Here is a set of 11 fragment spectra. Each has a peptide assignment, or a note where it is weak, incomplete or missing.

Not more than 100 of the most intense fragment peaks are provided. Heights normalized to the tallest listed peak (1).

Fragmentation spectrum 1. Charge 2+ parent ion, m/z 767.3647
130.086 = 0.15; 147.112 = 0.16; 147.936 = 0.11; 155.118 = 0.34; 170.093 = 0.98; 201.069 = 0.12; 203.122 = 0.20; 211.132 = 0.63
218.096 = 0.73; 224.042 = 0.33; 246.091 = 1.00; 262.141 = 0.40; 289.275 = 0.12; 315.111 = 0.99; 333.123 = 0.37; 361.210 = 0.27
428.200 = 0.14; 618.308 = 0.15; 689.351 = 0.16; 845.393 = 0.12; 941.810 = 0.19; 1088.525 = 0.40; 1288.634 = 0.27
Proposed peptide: NMSIE[+14.0157]QQAEQVDK
Match confidence: 85%
From protein: Inosine-5'-monophosphate dehydrogenase (guaB, P21879)
What each peak is: y1-NH3 at 130.086; y1 at 147.112; a2 at 218.096; b2 at 246.091; y2 at 262.141; b3-H2O at 315.111; b3 at 333.123; y3 at 361.210; b4-H2O at 428.200; y5 at 618.308; y6 at 689.351; b7 at 845.393; y9 at 1088.525; y11 at 1288.634

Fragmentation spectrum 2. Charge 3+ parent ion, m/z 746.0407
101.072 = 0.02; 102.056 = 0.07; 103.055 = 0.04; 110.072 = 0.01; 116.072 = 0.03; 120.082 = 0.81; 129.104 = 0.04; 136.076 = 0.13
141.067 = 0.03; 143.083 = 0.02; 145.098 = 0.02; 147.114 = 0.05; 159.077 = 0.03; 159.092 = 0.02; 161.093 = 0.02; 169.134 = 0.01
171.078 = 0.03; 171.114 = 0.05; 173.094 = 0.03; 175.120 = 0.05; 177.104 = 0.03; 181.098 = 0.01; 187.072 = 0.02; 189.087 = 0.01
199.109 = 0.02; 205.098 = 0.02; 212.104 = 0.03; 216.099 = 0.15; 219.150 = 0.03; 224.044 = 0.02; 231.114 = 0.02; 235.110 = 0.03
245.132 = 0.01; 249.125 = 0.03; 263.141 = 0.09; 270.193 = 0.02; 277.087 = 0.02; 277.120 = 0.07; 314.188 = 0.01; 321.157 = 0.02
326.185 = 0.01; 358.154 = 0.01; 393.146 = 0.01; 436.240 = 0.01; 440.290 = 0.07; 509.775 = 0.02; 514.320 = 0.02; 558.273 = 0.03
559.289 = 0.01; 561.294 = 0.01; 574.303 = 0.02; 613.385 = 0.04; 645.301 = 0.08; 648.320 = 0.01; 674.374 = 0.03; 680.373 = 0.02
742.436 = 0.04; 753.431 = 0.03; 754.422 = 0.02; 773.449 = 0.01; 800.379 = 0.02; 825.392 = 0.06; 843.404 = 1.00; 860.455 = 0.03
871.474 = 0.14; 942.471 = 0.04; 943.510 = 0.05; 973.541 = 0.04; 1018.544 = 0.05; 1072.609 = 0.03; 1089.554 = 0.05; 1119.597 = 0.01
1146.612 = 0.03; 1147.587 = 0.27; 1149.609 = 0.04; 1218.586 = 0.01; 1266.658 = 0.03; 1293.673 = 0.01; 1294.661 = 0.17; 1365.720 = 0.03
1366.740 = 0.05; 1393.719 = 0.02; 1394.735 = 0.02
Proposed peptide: RLPFVQ[+0.9840]EFEFVPTSGYYR
Match confidence: 99%
From protein: Sporulation-control protein spo0M (spo0M, P71088)
What each peak is: imm E at 102.056; imm F at 120.082; imm Y at 136.076; internal-TS-CO at 161.093; internal-TS-H2O at 171.078; internal-PT-CO at 171.114; y1 at 175.120; internal-PT-H2O at 181.098; internal-TS at 189.087; internal-PT at 199.109; internal-PF at 245.132; internal-EF-CO at 249.125; b2 at 270.193; internal-EF at 277.120; y2-NH3 at 321.157; b7^2 at 436.240; b8^2 at 509.775; b4 at 514.320; y4 at 558.273; b9^2 at 574.303; b5 at 613.385; y5 at 645.301; b6 at 742.436; y7-H2O at 825.392; y7 at 843.404; b7 at 871.474; y8 at 942.471; b8 at 1018.544; y9 at 1089.554; a9 at 1119.597; b9 at 1147.587; y10 at 1218.586; a10 at 1266.658; b10 at 1294.661; b11 at 1393.719

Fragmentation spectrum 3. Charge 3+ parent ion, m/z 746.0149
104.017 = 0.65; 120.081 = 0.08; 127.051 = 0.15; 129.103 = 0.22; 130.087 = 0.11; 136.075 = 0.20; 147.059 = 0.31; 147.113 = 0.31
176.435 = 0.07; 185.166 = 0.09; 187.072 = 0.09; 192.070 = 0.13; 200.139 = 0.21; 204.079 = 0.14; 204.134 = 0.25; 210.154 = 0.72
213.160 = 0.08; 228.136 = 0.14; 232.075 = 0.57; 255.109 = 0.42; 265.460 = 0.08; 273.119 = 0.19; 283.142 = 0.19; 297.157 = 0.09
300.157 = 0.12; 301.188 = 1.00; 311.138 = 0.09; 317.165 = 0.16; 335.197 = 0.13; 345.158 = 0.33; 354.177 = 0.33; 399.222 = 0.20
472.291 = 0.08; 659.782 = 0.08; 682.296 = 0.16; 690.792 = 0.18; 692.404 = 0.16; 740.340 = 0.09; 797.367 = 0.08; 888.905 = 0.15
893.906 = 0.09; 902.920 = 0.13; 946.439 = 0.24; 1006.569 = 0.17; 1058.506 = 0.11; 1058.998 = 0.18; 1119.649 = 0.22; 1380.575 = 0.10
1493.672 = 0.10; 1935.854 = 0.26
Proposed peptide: C[+71.0371]GIGEIVIPENEPGSSIMPGK with a calcium ion in place of two protons (+37.947 Da); the site is not settled
Match confidence: 40%
What each peak is: y1-H2O at 129.103; y1-NH3 at 130.087; a1 at 147.059; y1 at 147.113; a2 at 204.079; y2 at 204.134; internal-GIG at 228.136; b2 at 232.075; internal-IGE at 300.157; y3 at 301.188; a3 at 317.165; b3 at 345.158; internal-GEIV at 399.222; y13^2 at 690.792; precursor-NH3^3 at 740.340; y18^2 at 946.439; y13 at 1380.575; y14 at 1493.672; b18 at 1935.854

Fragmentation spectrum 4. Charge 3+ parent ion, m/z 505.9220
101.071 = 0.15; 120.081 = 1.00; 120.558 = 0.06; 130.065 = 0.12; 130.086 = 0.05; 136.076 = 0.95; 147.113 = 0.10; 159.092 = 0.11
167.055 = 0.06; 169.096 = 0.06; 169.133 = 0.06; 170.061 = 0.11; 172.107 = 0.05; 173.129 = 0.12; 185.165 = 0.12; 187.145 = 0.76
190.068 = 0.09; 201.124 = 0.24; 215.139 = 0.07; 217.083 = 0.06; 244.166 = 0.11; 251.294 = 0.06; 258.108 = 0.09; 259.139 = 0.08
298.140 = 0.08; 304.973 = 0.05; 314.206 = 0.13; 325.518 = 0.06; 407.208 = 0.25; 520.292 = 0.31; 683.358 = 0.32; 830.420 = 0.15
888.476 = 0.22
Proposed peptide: VSEEQLFYLMSR[+14.0157]
Match confidence: 40%
What each peak is: imm Q at 101.071; imm F at 120.081; imm Y at 136.076; b2-H2O at 169.096; y1-NH3 at 172.107; internal-SE at 217.083; internal-EQ at 258.108; y2-NH3 at 259.139; b3-H2O at 298.140; y3 at 407.208; y4 at 520.292; y5 at 683.358; y6 at 830.420

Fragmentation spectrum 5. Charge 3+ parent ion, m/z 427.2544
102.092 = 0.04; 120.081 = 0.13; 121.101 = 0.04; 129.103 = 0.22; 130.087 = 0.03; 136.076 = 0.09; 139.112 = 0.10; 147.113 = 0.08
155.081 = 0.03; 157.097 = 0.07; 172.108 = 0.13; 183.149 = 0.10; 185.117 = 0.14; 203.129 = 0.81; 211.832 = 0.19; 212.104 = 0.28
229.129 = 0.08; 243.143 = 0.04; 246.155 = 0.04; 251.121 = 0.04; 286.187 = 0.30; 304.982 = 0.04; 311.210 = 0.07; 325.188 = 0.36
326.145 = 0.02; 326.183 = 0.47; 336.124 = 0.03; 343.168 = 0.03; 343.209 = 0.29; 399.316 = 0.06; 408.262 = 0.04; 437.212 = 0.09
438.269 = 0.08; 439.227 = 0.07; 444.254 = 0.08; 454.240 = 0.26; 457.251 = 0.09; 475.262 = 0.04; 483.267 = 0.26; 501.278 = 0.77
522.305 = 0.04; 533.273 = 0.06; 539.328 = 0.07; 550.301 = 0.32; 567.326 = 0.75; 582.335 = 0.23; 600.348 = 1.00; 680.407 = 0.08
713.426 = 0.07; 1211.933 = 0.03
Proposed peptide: KNPNIIVGTPGR[+14.0157]
Match confidence: 90%
From protein: DEAD-box ATP-dependent RNA helicase CshA (cshA, P96614)
What each peak is: internal-VG-CO at 129.103; internal-PG at 155.081; internal-VG at 157.097; y3^2 at 172.108; internal-NP at 212.104; y2-NH3 at 229.129; b2 at 243.143; y2 at 246.155; internal-PNI at 325.188; internal-NPN at 326.145; y3-NH3 at 326.183; y3 at 343.209; b4-NH3 at 437.212; internal-PNII at 438.269; internal-NPNI at 439.227; y4 at 444.254; b4 at 454.240; y5-H2O at 483.267; y5 at 501.278; a5 at 539.328; b5-NH3 at 550.301; b5 at 567.326; y6-H2O at 582.335; y6 at 600.348; b6 at 680.407; y7 at 713.426

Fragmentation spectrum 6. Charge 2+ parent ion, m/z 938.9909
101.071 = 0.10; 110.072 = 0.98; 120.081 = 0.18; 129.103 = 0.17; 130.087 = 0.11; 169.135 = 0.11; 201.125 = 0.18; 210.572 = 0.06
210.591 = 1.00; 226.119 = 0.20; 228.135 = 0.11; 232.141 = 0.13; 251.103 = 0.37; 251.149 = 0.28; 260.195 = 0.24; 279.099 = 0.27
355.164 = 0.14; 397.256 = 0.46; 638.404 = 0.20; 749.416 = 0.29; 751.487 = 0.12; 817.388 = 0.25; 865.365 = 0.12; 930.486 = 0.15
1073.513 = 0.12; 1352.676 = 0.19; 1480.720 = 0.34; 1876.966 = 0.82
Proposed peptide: DYTPQEVSAIILQHLK, carrying a sodium ion in place of a proton (+21.982 Da) at an undetermined site
Match confidence: 40%
What each peak is: imm Q at 101.071; imm H at 110.072; y1-H2O at 129.103; y1-NH3 at 130.087; internal-PQ at 226.119; a2 at 251.103; internal-HL at 251.149; y2 at 260.195; b2 at 279.099; y3 at 397.256; y5 at 638.404; y13^2 at 749.416; y6 at 751.487; precursor-NH3^2 at 930.486; b12 at 1352.676; b13 at 1480.720

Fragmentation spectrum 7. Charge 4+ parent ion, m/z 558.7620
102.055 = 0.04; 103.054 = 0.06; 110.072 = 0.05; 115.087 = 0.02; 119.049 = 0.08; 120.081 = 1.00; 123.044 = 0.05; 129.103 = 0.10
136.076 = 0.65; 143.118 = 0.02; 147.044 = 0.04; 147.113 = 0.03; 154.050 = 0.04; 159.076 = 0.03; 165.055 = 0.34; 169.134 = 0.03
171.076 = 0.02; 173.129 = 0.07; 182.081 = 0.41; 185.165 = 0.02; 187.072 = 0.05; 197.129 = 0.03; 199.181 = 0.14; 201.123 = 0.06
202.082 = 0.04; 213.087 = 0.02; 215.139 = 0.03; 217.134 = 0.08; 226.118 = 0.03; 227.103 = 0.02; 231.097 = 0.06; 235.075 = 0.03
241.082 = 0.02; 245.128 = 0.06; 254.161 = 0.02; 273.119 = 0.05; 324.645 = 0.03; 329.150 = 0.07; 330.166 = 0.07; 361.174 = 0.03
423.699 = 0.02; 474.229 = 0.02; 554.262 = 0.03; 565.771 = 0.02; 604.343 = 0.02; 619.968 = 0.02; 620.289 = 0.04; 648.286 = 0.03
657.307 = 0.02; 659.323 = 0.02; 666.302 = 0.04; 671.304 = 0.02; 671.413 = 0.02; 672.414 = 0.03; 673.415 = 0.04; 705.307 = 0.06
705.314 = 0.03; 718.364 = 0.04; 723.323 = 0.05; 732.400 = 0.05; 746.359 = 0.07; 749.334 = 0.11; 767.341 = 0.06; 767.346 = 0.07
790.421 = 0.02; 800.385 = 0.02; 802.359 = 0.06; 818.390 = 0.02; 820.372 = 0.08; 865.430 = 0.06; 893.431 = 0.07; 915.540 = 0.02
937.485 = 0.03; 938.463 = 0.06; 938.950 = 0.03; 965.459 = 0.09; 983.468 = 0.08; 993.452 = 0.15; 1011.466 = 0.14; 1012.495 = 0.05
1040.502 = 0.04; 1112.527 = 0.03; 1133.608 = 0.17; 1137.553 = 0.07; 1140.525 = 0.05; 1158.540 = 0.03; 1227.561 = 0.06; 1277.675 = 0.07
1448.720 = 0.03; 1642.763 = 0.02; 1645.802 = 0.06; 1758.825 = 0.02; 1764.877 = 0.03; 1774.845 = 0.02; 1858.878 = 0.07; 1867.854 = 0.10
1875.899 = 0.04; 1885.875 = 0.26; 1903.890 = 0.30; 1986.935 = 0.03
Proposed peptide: EEGGRHTPFFSNYRPQFY
Match confidence: 90%
From protein: Elongation factor Tu (tuf, P33166) | Termini: one end was not made by the enzyme
What each peak is: a1 at 102.055; imm H at 110.072; imm F at 120.081; imm Y at 136.076; internal-EG-CO at 159.076; y1 at 182.081; internal-EG at 187.072; internal-SN at 202.082; internal-PF-CO at 217.134; internal-PQ at 226.118; a2 at 231.097; b2-H2O at 241.082; internal-PF at 245.128; internal-RP at 254.161; b6-H2O^2 at 324.645; y2 at 329.150; b8-H2O^2 at 423.699; y4 at 554.262; b6-H2O at 648.286; b6 at 666.302; b12-H2O^2 at 671.304; b7-H2O at 749.334; b7 at 767.341; a9 at 983.468; b9-H2O at 993.452; b9 at 1011.466; b10-H2O at 1140.525; b10 at 1158.540; b11-H2O at 1227.561; a16 at 1875.899; b16-H2O at 1885.875; b16 at 1903.890

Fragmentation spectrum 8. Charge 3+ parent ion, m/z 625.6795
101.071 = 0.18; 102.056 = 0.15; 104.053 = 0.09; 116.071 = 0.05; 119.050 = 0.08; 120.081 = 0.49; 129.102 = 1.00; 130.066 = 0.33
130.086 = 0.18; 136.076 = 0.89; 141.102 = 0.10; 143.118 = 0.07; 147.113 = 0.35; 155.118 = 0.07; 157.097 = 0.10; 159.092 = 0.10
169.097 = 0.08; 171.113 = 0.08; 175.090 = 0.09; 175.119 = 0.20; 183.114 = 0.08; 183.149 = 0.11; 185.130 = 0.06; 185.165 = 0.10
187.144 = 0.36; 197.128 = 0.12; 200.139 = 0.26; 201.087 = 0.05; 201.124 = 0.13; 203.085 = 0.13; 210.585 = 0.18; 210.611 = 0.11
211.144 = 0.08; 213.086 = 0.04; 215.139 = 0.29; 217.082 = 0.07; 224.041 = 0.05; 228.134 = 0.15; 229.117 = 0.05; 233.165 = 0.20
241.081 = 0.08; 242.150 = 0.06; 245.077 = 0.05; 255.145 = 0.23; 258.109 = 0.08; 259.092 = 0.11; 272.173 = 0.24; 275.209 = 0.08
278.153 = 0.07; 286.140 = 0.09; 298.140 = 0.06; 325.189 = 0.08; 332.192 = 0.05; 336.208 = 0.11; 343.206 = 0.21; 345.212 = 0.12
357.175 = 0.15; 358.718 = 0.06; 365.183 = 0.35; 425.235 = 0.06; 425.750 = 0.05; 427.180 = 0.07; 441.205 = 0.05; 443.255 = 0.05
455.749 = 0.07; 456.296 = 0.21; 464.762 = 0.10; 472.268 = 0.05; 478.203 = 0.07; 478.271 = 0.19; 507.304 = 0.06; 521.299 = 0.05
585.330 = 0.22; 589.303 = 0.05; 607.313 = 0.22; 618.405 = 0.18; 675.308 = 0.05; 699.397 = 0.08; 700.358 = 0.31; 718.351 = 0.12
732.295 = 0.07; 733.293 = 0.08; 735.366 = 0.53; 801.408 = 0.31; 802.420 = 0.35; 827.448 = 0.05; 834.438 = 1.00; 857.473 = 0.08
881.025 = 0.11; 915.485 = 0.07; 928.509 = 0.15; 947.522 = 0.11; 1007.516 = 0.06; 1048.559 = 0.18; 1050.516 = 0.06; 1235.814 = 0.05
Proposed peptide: AKKDE[+14.0157]LQTIVQELSMK
Match confidence: 70%
Alternatives: AKKD[+14.0157]ELQTIVQELSMK (confidence 15%)
From protein: Chaperone protein DnaK (dnaK, P17820)
What each peak is under the best match: imm Q at 101.071; imm E at 102.056; imm M at 104.053; y1-H2O at 129.102; y1-NH3 at 130.086; y1 at 147.113; b2-NH3 at 183.114; b2 at 200.139; y2 at 278.153; internal-VQE at 357.175; y3 at 365.183; b4 at 443.255; b8-H2O^2 at 455.749; b8^2 at 464.762; y4 at 478.271; b9^2 at 521.299; y5-H2O at 589.303; y5 at 607.313; b6 at 699.397; y6-NH3 at 718.351; y6 at 735.366; b7 at 827.448; y7 at 834.438; b8 at 928.509; y8 at 947.522; y9 at 1048.559

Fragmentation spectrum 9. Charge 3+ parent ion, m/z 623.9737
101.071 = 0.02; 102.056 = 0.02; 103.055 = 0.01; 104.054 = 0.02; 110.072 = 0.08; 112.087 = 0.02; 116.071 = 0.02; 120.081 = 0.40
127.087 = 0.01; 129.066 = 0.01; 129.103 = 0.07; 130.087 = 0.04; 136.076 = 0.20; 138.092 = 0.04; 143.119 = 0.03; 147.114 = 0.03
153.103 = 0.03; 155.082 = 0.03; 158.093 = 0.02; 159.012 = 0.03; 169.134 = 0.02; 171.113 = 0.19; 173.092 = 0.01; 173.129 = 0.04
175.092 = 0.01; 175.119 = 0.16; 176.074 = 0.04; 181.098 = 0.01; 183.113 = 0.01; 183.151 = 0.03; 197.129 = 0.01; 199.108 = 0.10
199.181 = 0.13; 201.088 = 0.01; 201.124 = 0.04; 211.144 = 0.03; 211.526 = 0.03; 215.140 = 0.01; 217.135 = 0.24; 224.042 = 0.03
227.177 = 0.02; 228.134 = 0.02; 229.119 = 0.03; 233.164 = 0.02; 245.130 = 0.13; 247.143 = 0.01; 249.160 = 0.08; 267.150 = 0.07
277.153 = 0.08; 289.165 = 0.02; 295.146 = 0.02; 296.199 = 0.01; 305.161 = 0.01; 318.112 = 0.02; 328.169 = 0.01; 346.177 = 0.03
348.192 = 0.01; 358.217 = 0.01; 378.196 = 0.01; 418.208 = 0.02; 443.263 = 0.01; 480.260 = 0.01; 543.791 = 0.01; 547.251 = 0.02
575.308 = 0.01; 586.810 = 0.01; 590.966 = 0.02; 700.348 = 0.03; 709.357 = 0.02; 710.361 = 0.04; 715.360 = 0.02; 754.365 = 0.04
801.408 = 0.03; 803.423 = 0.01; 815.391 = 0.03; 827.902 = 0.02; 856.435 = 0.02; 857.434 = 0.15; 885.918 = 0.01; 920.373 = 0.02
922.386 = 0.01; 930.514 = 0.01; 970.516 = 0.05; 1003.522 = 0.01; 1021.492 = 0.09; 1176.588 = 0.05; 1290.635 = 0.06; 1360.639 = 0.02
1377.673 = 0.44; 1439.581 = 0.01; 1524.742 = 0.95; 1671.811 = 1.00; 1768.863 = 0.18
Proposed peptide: TPFFSNYRPQFYFR
Match confidence: 99%
From protein: Elongation factor Tu (tuf, P33166) | Termini: one end was not made by the enzyme
What each peak is: imm Q at 101.071; imm R-NH3 at 112.087; imm F at 120.081; imm Y at 136.076; y1-NH3 at 158.093; a2 at 171.113; y1 at 175.119; b2-H2O at 181.098; b2 at 199.108; internal-PF-CO at 217.135; internal-PF at 245.130; internal-FF-CO at 267.150; internal-FF at 295.146; y2-NH3 at 305.161; b3-H2O at 328.169; b3 at 346.177; y11-NH3^2 at 754.365; y12-NH3^2 at 827.902; y6 at 857.434; y8 at 1176.588; y9 at 1290.635; y10-NH3 at 1360.639; y10 at 1377.673; y11 at 1524.742; y12 at 1671.811; y13 at 1768.863

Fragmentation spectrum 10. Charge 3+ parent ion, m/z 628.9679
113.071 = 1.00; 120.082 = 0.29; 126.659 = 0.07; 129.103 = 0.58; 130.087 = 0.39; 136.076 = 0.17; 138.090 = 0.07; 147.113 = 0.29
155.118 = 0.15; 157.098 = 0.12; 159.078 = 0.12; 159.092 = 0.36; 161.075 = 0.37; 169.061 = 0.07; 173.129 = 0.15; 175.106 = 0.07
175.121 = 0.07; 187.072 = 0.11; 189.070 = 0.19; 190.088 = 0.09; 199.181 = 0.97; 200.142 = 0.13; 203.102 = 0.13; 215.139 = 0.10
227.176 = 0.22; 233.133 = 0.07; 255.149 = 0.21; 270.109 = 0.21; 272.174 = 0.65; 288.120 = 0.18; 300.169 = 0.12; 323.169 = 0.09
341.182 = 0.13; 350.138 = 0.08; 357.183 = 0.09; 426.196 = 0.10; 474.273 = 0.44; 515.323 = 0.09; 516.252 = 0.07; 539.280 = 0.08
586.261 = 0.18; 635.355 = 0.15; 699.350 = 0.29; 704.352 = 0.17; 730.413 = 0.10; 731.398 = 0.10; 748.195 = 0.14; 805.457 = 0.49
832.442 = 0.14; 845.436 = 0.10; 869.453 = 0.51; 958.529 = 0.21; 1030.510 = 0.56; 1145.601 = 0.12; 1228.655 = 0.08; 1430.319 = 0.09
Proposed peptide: GMTTSDFAEITTDKPE[+14.0157]K
Match confidence: 35%
What each peak is: imm F at 120.082; y1-H2O at 129.103; y1-NH3 at 130.087; y1 at 147.113; a2 at 161.075; b2 at 189.070; y4 at 515.323; y12^2 at 704.352; y6 at 731.398; y7 at 832.442; y10 at 1145.601

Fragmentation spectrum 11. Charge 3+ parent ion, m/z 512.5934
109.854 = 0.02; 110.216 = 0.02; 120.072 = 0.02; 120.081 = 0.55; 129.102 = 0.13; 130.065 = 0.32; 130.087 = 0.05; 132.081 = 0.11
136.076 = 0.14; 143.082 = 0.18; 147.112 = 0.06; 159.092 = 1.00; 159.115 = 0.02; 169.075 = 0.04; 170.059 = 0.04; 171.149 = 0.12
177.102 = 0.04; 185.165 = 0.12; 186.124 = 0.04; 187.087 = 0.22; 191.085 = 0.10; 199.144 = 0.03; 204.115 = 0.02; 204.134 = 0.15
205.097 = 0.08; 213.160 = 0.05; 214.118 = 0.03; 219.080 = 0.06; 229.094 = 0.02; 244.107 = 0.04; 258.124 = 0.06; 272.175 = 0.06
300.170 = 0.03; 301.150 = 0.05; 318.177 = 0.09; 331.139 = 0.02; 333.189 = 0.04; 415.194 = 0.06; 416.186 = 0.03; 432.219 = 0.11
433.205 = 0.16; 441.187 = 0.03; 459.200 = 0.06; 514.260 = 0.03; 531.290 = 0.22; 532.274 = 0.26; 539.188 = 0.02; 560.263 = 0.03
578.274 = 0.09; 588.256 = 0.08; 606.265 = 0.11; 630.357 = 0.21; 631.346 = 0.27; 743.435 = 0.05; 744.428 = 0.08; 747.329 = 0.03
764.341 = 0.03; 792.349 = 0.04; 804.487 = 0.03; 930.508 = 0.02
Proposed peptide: FGSGWAWLVVN[+0.9840]NGK
Match confidence: 85%
Alternatives: FGSGWAWLVVNN[+0.9840]GK (confidence 5%)
From protein: Superoxide dismutase [Mn] (sodA, P54375)
What each peak is under the best match: imm F at 120.081; y1-H2O at 129.102; y1-NH3 at 130.087; y1 at 147.112; imm W at 159.092; internal-VV-CO at 171.149; a2 at 177.102; internal-LV-CO at 185.165; y2-H2O at 186.124; b2-H2O at 187.087; internal-VV at 199.144; y2 at 204.134; b2 at 205.097; internal-LV at 213.160; internal-GW at 244.107; y5-NH3^2 at 258.124; y3-H2O at 300.170; y3-NH3 at 301.150; y3 at 318.177; b4-H2O at 331.139; y4-H2O at 415.194; y4 at 433.205; y5 at 532.274; a6 at 578.274; b6-H2O at 588.256; b6 at 606.265; y6 at 631.346; y7 at 744.428; b7 at 792.349; y8 at 930.508

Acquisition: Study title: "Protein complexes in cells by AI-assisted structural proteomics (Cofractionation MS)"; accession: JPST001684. Sample origin: Bacillus subtilis subsp. subtilis str. 168. The digestion used trypsin. Mass spectrometer used: Q Exactive.